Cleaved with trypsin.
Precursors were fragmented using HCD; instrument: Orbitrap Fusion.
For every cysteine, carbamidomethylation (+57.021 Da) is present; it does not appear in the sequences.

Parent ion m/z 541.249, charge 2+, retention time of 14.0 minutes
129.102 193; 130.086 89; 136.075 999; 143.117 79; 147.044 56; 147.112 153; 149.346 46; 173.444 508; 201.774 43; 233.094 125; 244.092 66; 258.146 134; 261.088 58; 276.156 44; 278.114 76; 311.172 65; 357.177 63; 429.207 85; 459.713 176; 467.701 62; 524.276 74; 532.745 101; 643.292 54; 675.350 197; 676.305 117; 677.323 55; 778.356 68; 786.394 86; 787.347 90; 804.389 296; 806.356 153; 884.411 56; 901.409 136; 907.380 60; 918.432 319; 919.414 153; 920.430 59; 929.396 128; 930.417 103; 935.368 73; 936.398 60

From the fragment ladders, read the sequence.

A precursor at m/z 541.249 with charge 2+ means a neutral mass of 1080.483 Da.

y ions read from the C-terminal end; the starting point is water plus a proton (19.018):
y1 147.112: +128.094 = K
y2 276.156: +129.044 = E
y 675.350: +399.194 = a gap, left open
y 804.389: +129.039 = E
y 918.432: +114.043 = N
Remaining mass between the last y ion and MH+: 163.06 = Y

Stepping through the b ions from the N-terminus, beginning from a proton (1.007):
b2 278.114: +277.107 = possibly N + Y (order not shown)
b 806.356: +528.242 = a gap, left open
Whole peptide (MH+, less water) minus the last b ion: 257.12 = possibly A + W, or E + K (order not shown)

Combined: YNE[399.194]EK. These steps give only the mass of each gap.

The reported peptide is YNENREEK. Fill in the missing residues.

399.194 = NRE (calculated 399.187)
Whole peptide: calculated 1080.484 Da, measured 1080.483.

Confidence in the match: 0.99
Peaks accounted for:
ion	m/z
y(1)-H2O	129.102
y(1)-NH3	130.086
immonium Y	136.075
y(1)	147.112
internal NE	244.092
y(2)-H2O	258.146
b(2)-NH3	261.088
y(2)	276.156
b(2)	278.114
y(7)++	459.713
p-NH3++	532.745
y(5)	675.350
y(6)-NH3	787.347
y(6)	804.389
b(6)	806.356
y(7)-NH3	901.409
y(7)	918.432
b(7)	935.368